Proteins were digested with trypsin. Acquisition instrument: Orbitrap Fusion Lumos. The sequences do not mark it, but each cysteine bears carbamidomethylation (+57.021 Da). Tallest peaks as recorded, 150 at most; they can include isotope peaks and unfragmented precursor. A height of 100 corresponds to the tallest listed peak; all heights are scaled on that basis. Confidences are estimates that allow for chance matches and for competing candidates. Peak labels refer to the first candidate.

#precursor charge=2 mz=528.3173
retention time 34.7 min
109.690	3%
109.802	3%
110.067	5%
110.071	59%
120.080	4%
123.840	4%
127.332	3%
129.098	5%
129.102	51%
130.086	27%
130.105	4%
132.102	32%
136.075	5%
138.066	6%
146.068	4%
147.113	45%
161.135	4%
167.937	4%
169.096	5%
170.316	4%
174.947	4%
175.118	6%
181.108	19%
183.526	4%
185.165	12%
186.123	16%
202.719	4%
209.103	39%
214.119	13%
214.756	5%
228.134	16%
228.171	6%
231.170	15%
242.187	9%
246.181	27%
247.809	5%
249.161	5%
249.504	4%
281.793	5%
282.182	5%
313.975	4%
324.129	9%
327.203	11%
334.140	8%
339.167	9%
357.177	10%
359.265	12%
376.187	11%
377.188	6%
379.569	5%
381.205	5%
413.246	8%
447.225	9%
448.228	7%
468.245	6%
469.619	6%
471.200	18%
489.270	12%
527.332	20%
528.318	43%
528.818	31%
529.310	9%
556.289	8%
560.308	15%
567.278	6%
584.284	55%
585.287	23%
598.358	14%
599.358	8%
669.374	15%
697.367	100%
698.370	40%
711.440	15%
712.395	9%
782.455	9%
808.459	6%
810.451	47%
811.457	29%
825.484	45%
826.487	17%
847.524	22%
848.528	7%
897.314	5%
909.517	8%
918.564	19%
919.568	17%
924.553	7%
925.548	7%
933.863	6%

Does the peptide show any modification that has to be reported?
No, there is none to report.

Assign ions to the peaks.
110.071 is imm(H) | 120.080 is imm(F) | 129.102 is y1-H2O | 130.086 is y1-NH3 | 130.105 is y1-H2O 13C | 147.113 is y1 | 181.108 is a2 | 209.103 is b2 | 228.171 is y2-H2O | 246.181 is y2 | 324.129 is b3 | 334.140 is internal ADF | 359.265 is y3 | 376.187 is internal DFL | 377.188 is internal DFL 13C | 447.225 is internal ADFL | 471.200 is b4 | 489.270 is internal DFLI | 528.318 is parent 2+ | 528.818 is parent 2+ 13C | 556.289 is a5 | 584.284 is b5 | 585.287 is b5 13C | 669.374 is a6 | 697.367 is b6 | 698.370 is b6 13C | 782.455 is a7 | 810.451 is b7 | 811.457 is b7 13C | 847.524 is y7 | 848.528 is y7 13C | 909.517 is b8 | 918.564 is y8 | 919.568 is y8 13C

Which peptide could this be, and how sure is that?
#1 HADFLILVK	confident, 99%